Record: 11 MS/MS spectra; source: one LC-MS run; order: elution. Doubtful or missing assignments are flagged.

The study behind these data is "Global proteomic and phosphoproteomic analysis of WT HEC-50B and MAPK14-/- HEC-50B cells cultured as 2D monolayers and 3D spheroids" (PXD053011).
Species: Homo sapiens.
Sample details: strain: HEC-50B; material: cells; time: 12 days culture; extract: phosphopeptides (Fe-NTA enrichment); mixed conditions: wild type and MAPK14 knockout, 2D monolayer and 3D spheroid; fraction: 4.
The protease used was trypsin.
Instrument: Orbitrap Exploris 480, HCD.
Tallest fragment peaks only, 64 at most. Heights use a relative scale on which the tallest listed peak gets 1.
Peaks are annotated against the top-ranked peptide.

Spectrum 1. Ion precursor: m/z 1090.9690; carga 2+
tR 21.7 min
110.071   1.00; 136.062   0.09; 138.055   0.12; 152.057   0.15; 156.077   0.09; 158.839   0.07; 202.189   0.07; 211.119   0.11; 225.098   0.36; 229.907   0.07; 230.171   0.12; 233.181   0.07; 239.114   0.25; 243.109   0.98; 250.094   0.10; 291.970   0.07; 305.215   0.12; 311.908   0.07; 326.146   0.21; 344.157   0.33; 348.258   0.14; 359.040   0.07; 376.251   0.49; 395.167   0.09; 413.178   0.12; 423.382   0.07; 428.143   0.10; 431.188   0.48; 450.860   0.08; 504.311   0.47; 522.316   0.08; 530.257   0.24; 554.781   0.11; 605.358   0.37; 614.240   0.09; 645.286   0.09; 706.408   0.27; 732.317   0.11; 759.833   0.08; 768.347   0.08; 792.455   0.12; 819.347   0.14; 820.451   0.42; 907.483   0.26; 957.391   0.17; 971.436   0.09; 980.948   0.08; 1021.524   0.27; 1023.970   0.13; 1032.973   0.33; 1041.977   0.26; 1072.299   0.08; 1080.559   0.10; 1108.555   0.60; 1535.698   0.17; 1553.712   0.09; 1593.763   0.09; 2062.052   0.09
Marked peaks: 243.109 [y2], 344.157 [y3], 431.188 [y4], 530.257 [y5], 645.286 [y6], 732.317 [y7], 819.347 [y8], 376.251 [b1], 504.311 [b2], 605.358 [b3], 706.408 [b4], 820.451 [b5], 907.483 [b6], 1021.524 [b7], 1108.555 [b8], 225.098 [y2-H2O], 326.146 [y3-H2O], 413.178 [y4-H2O], 1553.712 [b13-H3PO4], 348.258 [a1], 792.455 [a5], 1080.559 [a8], 1041.977 [prec-H3PO4(2+)], 211.119 [int. TH-CO], 239.114 [int. TH], 110.071 [immonium H], 305.215 [whole tag]
Possible sequences:
* (+304.21)-AQTTNSNSSS(+79.97)SSDVSTHS	70%
* (+304.21)-AQTTNSNSS(+79.97)SSSDVSTHS	25%
The doubt is over which residue is modified.

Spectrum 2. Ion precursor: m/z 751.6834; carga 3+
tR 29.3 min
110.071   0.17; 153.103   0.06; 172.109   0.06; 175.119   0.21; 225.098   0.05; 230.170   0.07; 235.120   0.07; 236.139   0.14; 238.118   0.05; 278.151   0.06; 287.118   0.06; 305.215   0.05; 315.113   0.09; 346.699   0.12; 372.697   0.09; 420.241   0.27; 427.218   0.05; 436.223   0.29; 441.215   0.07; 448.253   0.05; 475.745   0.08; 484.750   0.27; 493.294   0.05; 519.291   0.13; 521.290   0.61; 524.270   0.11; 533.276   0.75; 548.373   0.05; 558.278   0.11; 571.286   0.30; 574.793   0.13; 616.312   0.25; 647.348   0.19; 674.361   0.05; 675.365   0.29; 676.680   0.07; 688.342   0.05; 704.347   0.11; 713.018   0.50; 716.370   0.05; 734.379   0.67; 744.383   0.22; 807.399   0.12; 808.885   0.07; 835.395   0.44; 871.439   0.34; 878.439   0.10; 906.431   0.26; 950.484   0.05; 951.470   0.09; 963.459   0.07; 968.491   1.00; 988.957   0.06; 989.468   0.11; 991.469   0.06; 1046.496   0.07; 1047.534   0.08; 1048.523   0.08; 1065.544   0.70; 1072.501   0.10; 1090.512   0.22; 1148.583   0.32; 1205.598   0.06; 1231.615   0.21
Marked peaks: 175.119 [y1], 448.253 [y4], 519.291 [y5], 647.348 [y6], 734.379 [y7], 871.439 [y8], 436.223 [y8(2+)], 968.491 [y9], 484.750 [y9(2+)], 1065.544 [y10], 533.276 [y10(2+)], 420.241 [b1], 521.290 [b2], 675.365 [b4], 835.395 [b5], 906.431 [b6], 172.109 [y3-H2O(2+)], 716.370 [y7-H2O], 427.218 [y8-H2O(2+)], 950.484 [y9-H2O], 951.470 [y9-NH3], 475.745 [y9-H2O(2+)], 1047.534 [y10-H2O], 1048.523 [y10-NH3], 524.270 [y10-H2O(2+)], 1148.583 [y11-H3PO4], 574.793 [y11-H3PO4(2+)], 989.468 [b7-H2O], 1090.512 [b8-H3PO4], 493.294 [a2], 807.399 [a5], 878.439 [a6], 225.098 [int. HS], 235.120 [int. PH], 315.113 [int. PGC(+57.02)], 110.071 [immonium H], 305.215 [whole tag]
Possible sequences:
* (+304.21)-DTPGC(+57.02)ATT(+79.97)PPHSQASSVR	98%
Backbone bonds with an ion: 13 of 17
Residues the ladder does not order: P3-G4, T7-T8, S15-V17

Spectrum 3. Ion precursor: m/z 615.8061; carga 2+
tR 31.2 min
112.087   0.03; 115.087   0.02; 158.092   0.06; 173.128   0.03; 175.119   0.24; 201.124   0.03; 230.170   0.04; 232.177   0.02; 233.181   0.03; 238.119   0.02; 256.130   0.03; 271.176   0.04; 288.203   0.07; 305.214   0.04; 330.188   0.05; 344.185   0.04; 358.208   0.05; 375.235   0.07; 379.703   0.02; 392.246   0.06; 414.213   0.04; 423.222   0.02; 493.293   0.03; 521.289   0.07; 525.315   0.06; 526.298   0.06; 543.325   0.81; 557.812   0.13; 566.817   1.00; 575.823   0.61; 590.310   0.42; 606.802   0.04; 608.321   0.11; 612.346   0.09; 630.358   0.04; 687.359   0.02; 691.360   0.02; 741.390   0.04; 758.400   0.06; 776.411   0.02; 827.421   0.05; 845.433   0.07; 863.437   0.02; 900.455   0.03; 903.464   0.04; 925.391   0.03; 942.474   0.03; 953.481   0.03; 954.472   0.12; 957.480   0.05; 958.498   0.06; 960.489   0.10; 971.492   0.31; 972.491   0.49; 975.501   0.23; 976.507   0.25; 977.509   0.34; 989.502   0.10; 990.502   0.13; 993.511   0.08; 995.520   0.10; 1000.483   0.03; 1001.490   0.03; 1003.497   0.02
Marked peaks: 175.119 [y1], 288.203 [y2], 375.235 [y3], 543.325 [y5], 392.246 [b1], 521.289 [b2], 158.092 [y1-NH3], 271.176 [y2-NH3], 358.208 [y3-NH3], 525.315 [y5-H2O], 526.298 [y5-NH3], 612.346 [y6-H3PO4], 741.390 [y7-H3PO4], 590.310 [b3-H3PO4], 687.359 [b4-H3PO4], 758.400 [b5-H3PO4], 845.433 [b6-H3PO4], 925.391 [b6-H2O], 493.293 [a2], 566.817 [prec-H3PO4(2+)], 606.802 [prec-H2O(2+)], 173.128 [int. SL-CO], 201.124 [int. SL], 238.119 [int. PAS-H2O], 256.130 [int. PAS], 112.087 [immonium R-NH3], 305.214 [whole tag]
Possible sequences:
* (+304.21)-SES(+79.97)PASLR	99%
Backbone bonds with an ion: 6 of 7
Residues the ladder does not order: P4-A5

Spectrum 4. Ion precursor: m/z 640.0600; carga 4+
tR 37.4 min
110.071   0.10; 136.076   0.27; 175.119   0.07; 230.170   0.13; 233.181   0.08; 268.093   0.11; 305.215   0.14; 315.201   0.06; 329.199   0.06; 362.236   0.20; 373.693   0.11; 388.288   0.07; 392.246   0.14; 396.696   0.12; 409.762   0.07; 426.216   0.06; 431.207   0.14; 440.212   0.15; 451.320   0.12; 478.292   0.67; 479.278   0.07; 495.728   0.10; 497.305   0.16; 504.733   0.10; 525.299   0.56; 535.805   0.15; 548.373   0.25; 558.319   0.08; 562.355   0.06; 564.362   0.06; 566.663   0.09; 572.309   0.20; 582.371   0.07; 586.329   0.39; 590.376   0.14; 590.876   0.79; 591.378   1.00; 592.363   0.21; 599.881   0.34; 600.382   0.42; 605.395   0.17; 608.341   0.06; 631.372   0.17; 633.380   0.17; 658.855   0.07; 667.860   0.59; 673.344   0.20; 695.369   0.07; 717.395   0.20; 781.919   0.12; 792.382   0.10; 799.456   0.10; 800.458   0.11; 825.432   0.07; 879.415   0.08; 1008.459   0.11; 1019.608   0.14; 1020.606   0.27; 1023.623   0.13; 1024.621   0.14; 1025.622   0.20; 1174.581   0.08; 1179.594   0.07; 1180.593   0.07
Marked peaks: 451.320 [y1], 605.395 [y3], 409.762 [y5(2+)], 478.292 [y6(2+)], 535.805 [y7(2+)], 586.329 [y8(2+)], 667.860 [y9(2+)], 717.395 [y10(2+)], 781.919 [y11(2+)], 825.432 [y12(2+)], 362.236 [b1], 525.299 [b2], 658.855 [y9-H2O(2+)], 1008.459 [y15-NH3(2+)], 608.341 [b3-H3PO4], 695.369 [b4-H3PO4], 497.305 [a2], 110.071 [immonium H], 136.076 [immonium Y], 305.215 [whole tag]
Possible sequences:
* (+304.21)-GYT(+79.97)SDSEVYTDHGRPGK(+304.21)	50%
* (+304.21)-GYTS(+79.97)DSEVYTDHGRPGK(+304.21)	45%
The doubt is over which residue is modified.

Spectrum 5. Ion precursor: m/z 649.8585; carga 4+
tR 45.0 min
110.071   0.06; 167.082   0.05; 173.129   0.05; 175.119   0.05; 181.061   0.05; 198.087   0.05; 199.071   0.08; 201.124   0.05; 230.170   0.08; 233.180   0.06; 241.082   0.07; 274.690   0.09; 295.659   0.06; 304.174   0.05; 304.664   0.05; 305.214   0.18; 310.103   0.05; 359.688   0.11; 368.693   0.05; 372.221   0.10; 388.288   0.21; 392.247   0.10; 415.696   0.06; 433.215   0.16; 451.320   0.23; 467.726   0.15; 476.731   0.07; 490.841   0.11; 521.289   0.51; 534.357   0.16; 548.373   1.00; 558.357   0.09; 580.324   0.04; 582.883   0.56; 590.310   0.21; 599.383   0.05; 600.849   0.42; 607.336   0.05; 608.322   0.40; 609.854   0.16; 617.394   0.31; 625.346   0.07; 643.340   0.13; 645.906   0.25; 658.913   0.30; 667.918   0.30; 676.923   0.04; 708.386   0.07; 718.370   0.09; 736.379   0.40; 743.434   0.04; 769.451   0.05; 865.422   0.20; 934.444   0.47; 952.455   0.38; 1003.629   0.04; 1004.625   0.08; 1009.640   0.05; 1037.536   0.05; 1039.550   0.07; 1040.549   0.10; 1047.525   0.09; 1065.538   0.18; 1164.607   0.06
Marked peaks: 451.320 [y1], 548.373 [y2], 274.690 [y2(2+)], 490.841 [y3(2+)], 534.357 [y4(2+)], 582.883 [y5(2+)], 392.247 [b1], 521.289 [b2], 608.322 [b3], 736.379 [b4], 865.422 [b5], 952.455 [b6], 1065.538 [b7], 1164.607 [b8], 617.394 [y6-H3PO4(2+)], 667.918 [y7-H3PO4(2+)], 590.310 [b3-H2O], 718.370 [b4-H2O], 934.444 [b6-H2O], 1047.525 [b7-H2O], 580.324 [a3], 708.386 [a4], 173.129 [int. SL-CO], 201.124 [int. SL], 305.214 [whole tag]
Possible sequences:
* (+304.21)-SESQESLVTS(+79.97)PSK(+304.21)PK(+304.21)	98%
Backbone bonds with an ion: 13 of 14
Residues the ladder does not order: T9-S10

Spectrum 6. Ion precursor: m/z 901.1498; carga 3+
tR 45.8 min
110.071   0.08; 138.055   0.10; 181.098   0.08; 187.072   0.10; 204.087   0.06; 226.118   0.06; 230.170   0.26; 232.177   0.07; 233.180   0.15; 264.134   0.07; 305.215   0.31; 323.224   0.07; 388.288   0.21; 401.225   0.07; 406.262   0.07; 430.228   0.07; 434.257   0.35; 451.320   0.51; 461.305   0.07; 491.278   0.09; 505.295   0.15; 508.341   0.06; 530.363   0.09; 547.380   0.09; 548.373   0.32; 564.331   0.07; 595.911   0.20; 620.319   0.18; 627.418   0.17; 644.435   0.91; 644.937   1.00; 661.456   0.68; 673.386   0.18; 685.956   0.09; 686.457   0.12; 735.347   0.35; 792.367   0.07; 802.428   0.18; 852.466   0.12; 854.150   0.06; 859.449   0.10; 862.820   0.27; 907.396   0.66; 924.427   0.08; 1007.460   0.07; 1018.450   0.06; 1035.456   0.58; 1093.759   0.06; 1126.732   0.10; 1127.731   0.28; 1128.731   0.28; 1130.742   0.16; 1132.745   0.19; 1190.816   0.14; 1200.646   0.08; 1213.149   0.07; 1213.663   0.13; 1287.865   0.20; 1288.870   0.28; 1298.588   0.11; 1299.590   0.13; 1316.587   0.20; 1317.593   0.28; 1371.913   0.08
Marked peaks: 451.320 [y1], 661.456 [y3], 1093.759 [y4], 547.380 [y4(2+)], 1190.816 [y5], 595.911 [y5(2+)], 1287.865 [y6], 644.435 [y6(2+)], 434.257 [b1], 491.278 [b2], 620.319 [b3], 735.347 [b4], 792.367 [b5], 907.396 [b6], 1035.456 [b7], 685.956 [y7-H3PO4(2+)], 1316.587 [b10-H3PO4], 406.262 [a1], 1007.460 [a7], 187.072 [int. GE], 226.118 [int. QP], 530.363 [int. PK(+304.21)], 627.418 [int. PPK(+304.21)], 305.215 [whole tag], 644.937 [y6(2+)+i], 686.457 [y7-H3PO4(2+)+i], 1288.870 [y6+i], 1317.593 [b10-H3PO4+i]
Possible sequences:
* (+304.21)-EGEDGDQPTT(+79.97)PPK(+304.21)PLK(+304.21)	95%
Backbone bonds with an ion: 12 of 15
Residues the ladder does not order: P8-T10, P14-L15

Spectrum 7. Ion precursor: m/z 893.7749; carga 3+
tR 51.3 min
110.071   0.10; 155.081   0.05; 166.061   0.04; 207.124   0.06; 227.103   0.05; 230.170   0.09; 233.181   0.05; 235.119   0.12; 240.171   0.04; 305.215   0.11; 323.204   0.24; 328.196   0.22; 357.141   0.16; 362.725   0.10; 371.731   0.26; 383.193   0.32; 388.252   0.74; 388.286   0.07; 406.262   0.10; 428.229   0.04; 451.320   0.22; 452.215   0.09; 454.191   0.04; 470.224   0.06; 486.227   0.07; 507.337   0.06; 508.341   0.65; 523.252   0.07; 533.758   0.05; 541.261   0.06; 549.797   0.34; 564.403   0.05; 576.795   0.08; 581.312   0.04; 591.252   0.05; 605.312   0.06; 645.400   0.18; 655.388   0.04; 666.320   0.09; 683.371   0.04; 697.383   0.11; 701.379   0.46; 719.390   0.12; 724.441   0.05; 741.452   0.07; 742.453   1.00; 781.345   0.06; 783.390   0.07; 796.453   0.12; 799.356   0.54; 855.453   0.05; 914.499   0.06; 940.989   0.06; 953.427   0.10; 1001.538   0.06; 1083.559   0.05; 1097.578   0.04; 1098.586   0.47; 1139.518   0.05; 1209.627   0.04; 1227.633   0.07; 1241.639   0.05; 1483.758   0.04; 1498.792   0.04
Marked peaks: 451.320 [y1], 508.341 [y2], 645.400 [y3], 323.204 [y3(2+)], 742.453 [y4], 371.731 [y4(2+)], 914.499 [y6], 1001.538 [y7], 1098.586 [y8], 549.797 [y8(2+)], 1227.633 [y9], 1498.792 [y12], 940.989 [y16(2+)], 486.227 [b1], 799.356 [b4], 953.427 [b6], 724.441 [y4-H2O], 1209.627 [y9-H2O], 605.312 [y9-H2O(2+)], 666.320 [b3-H2O], 701.379 [b4-H3PO4], 781.345 [b4-H2O], 855.453 [b6-H3PO4], 1083.559 [b8-H3PO4], 1241.639 [b10-H3PO4], 1483.758 [b12-H3PO4], 155.081 [int. PG], 207.124 [int. PH-CO], 227.103 [int. EP], 235.119 [int. PH], 357.141 [int. PSGD], 383.193 [int. DPGL], 454.191 [int. PSGDP], 470.224 [int. PGLDS], 541.261 [int. PGLDSA], 591.252 [int. PSGDPH], 110.071 [immonium H], 305.215 [whole tag]
Possible sequences:
* (+304.21)-T(+79.97)PTDPGLDSALEPSGDPHGK(+304.21)	98%
Backbone bonds with an ion: 12 of 19
Residues the ladder does not order: P2-D4, P5-G6, L7-D8, S9-L11, G15-D16

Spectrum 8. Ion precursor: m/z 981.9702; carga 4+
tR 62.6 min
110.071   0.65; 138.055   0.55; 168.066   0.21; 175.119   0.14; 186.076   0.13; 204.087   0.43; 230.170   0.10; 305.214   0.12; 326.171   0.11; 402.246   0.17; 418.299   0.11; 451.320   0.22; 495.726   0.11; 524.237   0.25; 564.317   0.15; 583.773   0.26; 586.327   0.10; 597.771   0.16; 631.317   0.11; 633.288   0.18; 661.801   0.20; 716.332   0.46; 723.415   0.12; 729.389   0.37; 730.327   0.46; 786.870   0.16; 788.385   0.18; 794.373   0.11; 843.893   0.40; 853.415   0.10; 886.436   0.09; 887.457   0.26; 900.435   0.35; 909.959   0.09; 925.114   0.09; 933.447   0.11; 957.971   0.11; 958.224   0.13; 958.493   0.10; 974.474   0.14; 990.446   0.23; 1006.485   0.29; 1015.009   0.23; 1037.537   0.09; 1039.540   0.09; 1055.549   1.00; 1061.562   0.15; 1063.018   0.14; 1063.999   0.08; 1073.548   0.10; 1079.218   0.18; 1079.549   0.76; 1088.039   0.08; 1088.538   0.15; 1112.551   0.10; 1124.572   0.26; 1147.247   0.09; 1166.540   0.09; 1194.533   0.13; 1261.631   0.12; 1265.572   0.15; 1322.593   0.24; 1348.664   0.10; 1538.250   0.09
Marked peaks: 175.119 [y1], 402.246 [y4], 729.389 [y7], 887.457 [y9], 958.493 [y10], 1055.549 [y11], 1063.999 [y20(2+)], 586.327 [b3], 788.385 [b5], 1037.537 [y11-H2O], 1124.572 [y12-H3PO4], 1261.631 [y13-H3PO4], 631.317 [y13-H3PO4(2+)], 1348.664 [y14-H3PO4], 1015.009 [y20-H3PO4(2+)], 326.171 [int. LPD], 110.071 [immonium H], 305.214 [whole tag]
Possible sequences:
* (+304.21)-SGHSDSNGFAGHINLPDLVQQSHS(+79.97)PAGTPTEGLGR	90%
Backbone bonds with an ion: 9 of 34
Residues the ladder does not order: S1-H3, S4-D5, S6-L15, P16-S24, G27-T28, P29-E31, G32-G34

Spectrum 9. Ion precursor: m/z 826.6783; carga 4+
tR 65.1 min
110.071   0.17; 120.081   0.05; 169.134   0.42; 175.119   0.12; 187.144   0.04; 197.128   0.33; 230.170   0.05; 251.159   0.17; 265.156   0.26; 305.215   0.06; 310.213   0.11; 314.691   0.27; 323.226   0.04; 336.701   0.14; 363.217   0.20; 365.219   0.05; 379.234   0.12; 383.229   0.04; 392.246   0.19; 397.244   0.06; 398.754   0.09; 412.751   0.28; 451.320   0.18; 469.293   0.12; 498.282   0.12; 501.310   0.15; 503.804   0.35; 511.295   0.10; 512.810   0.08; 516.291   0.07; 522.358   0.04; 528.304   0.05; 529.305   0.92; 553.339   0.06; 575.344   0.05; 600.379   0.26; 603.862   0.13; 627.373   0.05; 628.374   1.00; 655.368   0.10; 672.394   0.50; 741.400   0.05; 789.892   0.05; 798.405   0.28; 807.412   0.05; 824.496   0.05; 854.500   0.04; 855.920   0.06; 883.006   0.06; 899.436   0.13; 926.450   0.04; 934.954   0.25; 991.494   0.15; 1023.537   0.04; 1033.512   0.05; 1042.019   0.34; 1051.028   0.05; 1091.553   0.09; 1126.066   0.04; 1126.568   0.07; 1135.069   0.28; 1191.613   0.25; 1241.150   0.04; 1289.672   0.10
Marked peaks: 175.119 [y1], 575.344 [y4], 672.394 [y5], 336.701 [y5(2+)], 392.246 [b1], 529.305 [b2], 265.156 [b2(2+)], 628.374 [b3], 314.691 [b3(2+)], 363.217 [b4(2+)], 824.496 [b5], 412.751 [b5(2+)], 469.293 [b6(2+)], 512.810 [b7(2+)], 655.368 [y5-NH3], 854.500 [y7-H3PO4], 798.405 [y14-H3PO4(2+)], 855.920 [y15-H3PO4(2+)], 899.436 [y16-H3PO4(2+)], 934.954 [y17-H3PO4(2+)], 991.494 [y18-H3PO4(2+)], 1042.019 [y19-H3PO4(2+)], 1091.553 [y20-H3PO4(2+)], 1135.069 [y21-H3PO4(2+)], 1191.613 [y22-H3PO4(2+)], 1241.150 [y23-H3PO4(2+)], 1289.672 [y24-H3PO4(2+)], 511.295 [b2-H2O], 503.804 [b7-H2O(2+)], 553.339 [b8-H2O(2+)], 603.862 [b9-H2O(2+)], 501.310 [a2], 600.379 [a3], 169.134 [int. VP-CO], 197.128 [int. VP], 310.213 [int. PVL], 397.244 [int. PVLS], 498.282 [int. PPFR], 110.071 [immonium H], 120.081 [immonium F], 305.215 [whole tag]
Possible sequences:
* (+304.21)-SHVPVLSVTLASDNAQNQGELS(+79.97)PPFRR	98%
Backbone bonds with an ion: 10 of 26
Residues the ladder does not order: V8-S22, P24-R26

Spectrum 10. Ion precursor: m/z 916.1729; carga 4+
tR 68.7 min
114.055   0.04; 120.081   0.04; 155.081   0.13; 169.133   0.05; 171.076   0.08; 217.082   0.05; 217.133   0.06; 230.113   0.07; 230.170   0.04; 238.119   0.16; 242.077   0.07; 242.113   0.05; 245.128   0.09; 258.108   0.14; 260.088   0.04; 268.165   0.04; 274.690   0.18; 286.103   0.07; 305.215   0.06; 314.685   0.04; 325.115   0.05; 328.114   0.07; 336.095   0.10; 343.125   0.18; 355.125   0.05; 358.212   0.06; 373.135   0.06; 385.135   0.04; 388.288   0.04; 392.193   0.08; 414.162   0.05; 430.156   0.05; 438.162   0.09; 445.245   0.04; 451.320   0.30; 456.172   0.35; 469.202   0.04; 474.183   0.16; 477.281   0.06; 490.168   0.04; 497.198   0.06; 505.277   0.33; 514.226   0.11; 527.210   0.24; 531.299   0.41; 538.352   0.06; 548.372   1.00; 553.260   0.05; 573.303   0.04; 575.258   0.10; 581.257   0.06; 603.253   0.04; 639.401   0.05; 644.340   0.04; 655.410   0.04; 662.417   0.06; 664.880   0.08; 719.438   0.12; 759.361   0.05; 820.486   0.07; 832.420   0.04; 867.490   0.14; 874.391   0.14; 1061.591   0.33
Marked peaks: 451.320 [y1], 548.372 [y2], 274.690 [y2(2+)], 662.417 [y3], 719.438 [y4], 820.486 [y5], 1061.591 [y8], 531.299 [y8(2+)], 664.880 [y11(2+)], 832.420 [y14(2+)], 114.055 [b1], 171.076 [b2], 258.108 [b3], 373.135 [b4], 474.183 [b5], 355.125 [b4-H2O], 456.172 [b5-H2O], 527.210 [b6-H2O], 230.113 [a3], 155.081 [int. GP], 217.082 [int. DT], 217.133 [int. PF-CO], 242.077 [int. GSD-H2O], 242.113 [int. PGS], 245.128 [int. PF], 260.088 [int. GSD], 268.165 [int. PGL], 328.114 [int. DDP], 336.095 [int. PGT(+79.97)], 358.212 [int. PFL], 385.135 [int. PDDG], 430.156 [int. QADD], 445.245 [int. PFLS], 490.168 [int. PGT(+79.97)PG], 514.226 [int. PGSTGN], 573.303 [int. PFLSQ], 581.257 [int. PDDGPV], 603.253 [int. PGT(+79.97)PGL], 644.340 [int. PFLSQA], 120.081 [immonium F], 305.215 [whole tag]
Possible sequences:
* (+42.01)-AGSDTAPFLSQADDPDDGPVPGT(+79.97)PGLPGSTGNPK(+304.21)	70%
* (+42.01)-AGSDTAPFLS(+79.97)QADDPDDGPVPGTPGLPGSTGNPK(+304.21)	15%
The doubt is over which residue is modified.

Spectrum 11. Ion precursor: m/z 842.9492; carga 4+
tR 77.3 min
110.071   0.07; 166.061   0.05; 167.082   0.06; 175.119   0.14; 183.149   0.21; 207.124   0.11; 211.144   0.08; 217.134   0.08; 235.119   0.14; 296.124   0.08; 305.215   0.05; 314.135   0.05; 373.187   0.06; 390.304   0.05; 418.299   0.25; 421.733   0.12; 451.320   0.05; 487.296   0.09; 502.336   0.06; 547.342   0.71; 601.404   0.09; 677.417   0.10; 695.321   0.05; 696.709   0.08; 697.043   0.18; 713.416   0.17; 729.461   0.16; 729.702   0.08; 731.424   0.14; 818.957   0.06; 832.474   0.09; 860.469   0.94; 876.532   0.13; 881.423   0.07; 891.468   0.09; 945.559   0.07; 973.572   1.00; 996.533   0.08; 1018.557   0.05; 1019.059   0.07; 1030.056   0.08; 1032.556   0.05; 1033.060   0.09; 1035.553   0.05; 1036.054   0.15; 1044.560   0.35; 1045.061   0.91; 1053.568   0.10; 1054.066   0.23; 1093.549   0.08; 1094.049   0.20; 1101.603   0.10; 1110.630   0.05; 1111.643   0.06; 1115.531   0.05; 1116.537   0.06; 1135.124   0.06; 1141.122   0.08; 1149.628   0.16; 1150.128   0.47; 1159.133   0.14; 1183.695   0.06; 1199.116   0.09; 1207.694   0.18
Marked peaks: 175.119 [y1], 502.336 [y4], 601.404 [y5], 729.461 [y6], 876.532 [y7], 487.296 [y8(2+)], 1207.694 [y10], 1093.549 [y20(2+)], 418.299 [b1], 547.342 [b2], 731.424 [b4], 860.469 [b5], 1183.695 [b8], 1044.560 [y20-H3PO4(2+)], 713.416 [b4-H2O], 1032.556 [b18-H3PO4(2+)], 390.304 [a1], 832.474 [a5], 183.149 [int. LP-CO], 207.124 [int. PH-CO], 211.144 [int. LP], 235.119 [int. PH], 296.124 [int. EPS-H2O], 314.135 [int. EPS], 373.187 [int. PFQ], 110.071 [immonium H], 305.215 [whole tag], 1033.060 [b18-H3PO4(2+)+i], 1094.049 [y20(2+)+i]
Possible sequences:
* (+304.21)-IEPSELPLPGGGNRS(+79.97)SSVPHPFQVTLLR	35%
* (+304.21)-IEPSELPLPGGGNRSS(+79.97)SVPHPFQVTLLR	30%
* (+304.21)-IEPSELPLPGGGNRSSS(+79.97)VPHPFQVTLLR	30%
The doubt is over which residue is modified.